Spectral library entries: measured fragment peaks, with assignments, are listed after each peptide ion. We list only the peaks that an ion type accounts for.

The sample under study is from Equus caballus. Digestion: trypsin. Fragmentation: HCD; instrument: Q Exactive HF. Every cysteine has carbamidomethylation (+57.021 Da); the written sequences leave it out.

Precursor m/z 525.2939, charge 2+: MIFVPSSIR
-----
{86.097, 100} = L/I immonium,
{104.054, 8} = M immonium,
{112.088, 1} = R-NH3 immonium,
{120.082, 21} = F immonium,
{158.093, 2} = y1-NH3,
{175.120, 10} = y1,
{217.138, 39} = a2,
{245.133, 19} = b2,
{272.127, 2} = int(PSS),
{280.165, 4} = y5++,
{288.204, 7} = y2,
{392.202, 6} = b3,
{542.296, 3} = y5-NH3,
{559.323, 30} = y5,
{658.399, 6} = y6,
{805.461, 29} = y7
-----
Est. probability: 90%

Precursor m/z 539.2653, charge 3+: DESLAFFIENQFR
-----
{120.081, 100} = F immonium,
{158.094, 4} = y1-NH3,
{173.129, 11} = int(SL-CO),
{175.120, 14} = y1,
{185.129, 3} = int(LA),
{191.119, 5} = int(AF-CO),
{201.124, 13} = int(SL),
{215.140, 4} = int(IE-CO),
{217.083, 26} = a2,
{219.114, 5} = int(AF),
{226.084, 3} = int(EN-H2O),
{233.166, 8} = int(FI-CO),
{243.110, 3} = int(NQ),
{243.135, 5} = int(IE),
{244.094, 2} = int(EN),
{245.078, 17} = b2,
{254.151, 3} = int(SLA-H2O),
{261.161, 3} = int(FI),
{267.150, 6} = int(FF-CO),
{272.162, 9} = int(SLA),
{295.144, 4} = int(FF),
{305.163, 3} = y2-NH3,
{314.100, 10} = b3-H2O,
{322.189, 9} = y2,
{332.111, 8} = b3,
{366.183, 3} = int(AFF),
{419.231, 3} = int(SLAF),
{427.184, 8} = b4-H2O,
{445.197, 5} = b4,
{450.247, 8} = y3,
{488.239, 3} = a5,
{498.223, 5} = b5-H2O,
{516.233, 13} = b5,
{547.262, 4} = y4-NH3,
{564.292, 36} = y4,
{635.307, 2} = a6,
{645.292, 6} = b6-H2O,
{663.301, 7} = b6,
{675.325, 9} = y5-H2O,
{676.312, 10} = y5-NH3,
{693.334, 71} = y5,
{789.394, 3} = y6-NH3,
{792.361, 2} = b7-H2O,
{806.419, 30} = y6,
{953.488, 14} = y7,
{1100.556, 4} = y8,
{1171.596, 3} = y9
-----
Est. probability: 99%

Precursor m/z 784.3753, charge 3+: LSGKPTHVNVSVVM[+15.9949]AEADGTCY
-----
{173.129, 8} = a2,
{182.082, 21} = y1,
{201.124, 11} = b2,
{258.146, 7} = b3,
{324.103, 24} = y2-H2O,
{342.114, 100} = y2,
{348.122, 13} = int(M[+15.9949]AE),
{467.760, 14} = b9++,
{482.176, 7} = y4-H2O,
{517.294, 14} = b10++,
{551.808, 17} = b11-H2O++,
{560.811, 21} = b11++,
{601.342, 28} = b12-H2O++,
{610.347, 26} = b12++,
{659.880, 38} = b13++,
{686.251, 7} = y6,
{721.405, 9} = b7,
{733.398, 53} = b14++,
{768.912, 29} = b15++,
{778.376, 22} = parent-H2O+++,
{820.474, 13} = b8,
{833.440, 34} = b16++,
{868.963, 10} = b17++,
{926.469, 12} = b18++,
{934.515, 8} = b9,
{996.497, 9} = b20-H2O++,
{1005.510, 22} = b20++,
{1033.583, 26} = b10,
{1219.688, 25} = b12,
{1318.760, 24} = b13
-----
Est. probability: 99%

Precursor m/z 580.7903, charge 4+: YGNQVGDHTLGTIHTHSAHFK
-----
{193.098, 57} = a2,
{221.093, 87} = b2,
{294.183, 70} = y2,
{300.131, 74} = int(GNQ),
{335.136, 38} = b3,
{414.212, 39} = y7++,
{431.244, 26} = y3,
{473.737, 29} = y8-H2O++,
{482.744, 42} = y8++,
{572.289, 21} = y5-NH3,
{586.966, 31} = y16+++,
{589.315, 37} = y5,
{618.318, 39} = y11++,
{619.986, 41} = y17+++,
{666.352, 18} = y12-NH3++,
{674.860, 52} = y12++,
{700.686, 21} = y19+++,
{716.875, 23} = y13-NH3++,
{725.382, 50} = y13++,
{726.368, 93} = y6,
{793.913, 23} = y14++,
{827.422, 93} = y7,
{842.429, 19} = y15-H2O++,
{851.419, 20} = y15++,
{870.936, 31} = y16-H2O++,
{879.943, 80} = y16++,
{880.438, 100} = y16++ 13C,
{920.472, 21} = y17-H2O++,
{929.469, 60} = y17++,
{946.479, 25} = y8-H2O,
{964.473, 45} = y8,
{1235.636, 27} = y11
-----
Est. probability: 99%

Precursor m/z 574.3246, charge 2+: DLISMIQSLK
-----
{84.045, 5} = Q-NH3 immonium,
{84.082, 3} = K-NH3 immonium,
{86.097, 100} = L/I immonium,
{88.040, 2} = a1,
{101.072, 3} = Q immonium,
{104.054, 4} = M immonium,
{129.103, 4} = y1-H2O,
{130.087, 3} = y1-NH3,
{147.114, 7} = y1,
{191.085, 2} = int(SM-CO),
{201.124, 94} = a2,
{216.099, 2} = int(QS),
{219.081, 4} = int(SM),
{229.119, 53} = b2,
{242.151, 4} = int(IQ),
{260.199, 2} = y2,
{311.174, 4} = int(IQS-H2O),
{314.154, 3} = int(ISM-H2O),
{329.183, 3} = int(IQS),
{332.165, 5} = int(ISM),
{342.204, 5} = b3,
{347.231, 13} = y3,
{411.229, 3} = b4-H2O,
{429.237, 2} = b4,
{445.250, 1} = int(LISM),
{457.280, 3} = y4-H2O,
{458.262, 6} = y4-NH3,
{475.290, 10} = y4,
{588.372, 14} = y5,
{719.413, 16} = y6,
{788.438, 4} = y7-H2O,
{806.447, 71} = y7,
{901.518, 1} = y8-H2O,
{919.532, 24} = y8
-----
Est. probability: 99%